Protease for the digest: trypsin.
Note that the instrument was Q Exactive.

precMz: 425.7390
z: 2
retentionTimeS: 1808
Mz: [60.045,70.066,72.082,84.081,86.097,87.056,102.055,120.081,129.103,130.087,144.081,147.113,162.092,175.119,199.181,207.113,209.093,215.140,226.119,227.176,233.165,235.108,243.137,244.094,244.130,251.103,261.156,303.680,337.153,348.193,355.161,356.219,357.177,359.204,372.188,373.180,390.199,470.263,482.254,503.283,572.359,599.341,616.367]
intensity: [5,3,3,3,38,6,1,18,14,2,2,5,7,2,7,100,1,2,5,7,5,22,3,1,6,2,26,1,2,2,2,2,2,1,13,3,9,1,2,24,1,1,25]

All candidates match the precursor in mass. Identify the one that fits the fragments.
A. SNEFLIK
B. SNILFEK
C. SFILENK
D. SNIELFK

It is C, SFILENK.

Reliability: 99%
Peak assignments: a2 207.113 | imm L/I 86.097 | y2 261.156 | y5 616.367 | y4 503.283 | b2 235.108 | imm F 120.081 | y1-H2O 129.103 | y3-H2O 372.188 | y3 390.199 | internal IL-CO 199.181 | internal IL 227.176 | imm N 87.056 | y2-NH3 244.130 | y1 147.113 | a1 60.045 | imm K-NH3 84.081 | y4-H2O^2+ 243.137 | b3 348.193 | internal LEN 357.177 | internal ILE 356.219 | y1-NH3 130.087 | y5-NH3 599.341 | internal EN 244.094 | internal ILEN 470.263 | imm E 102.055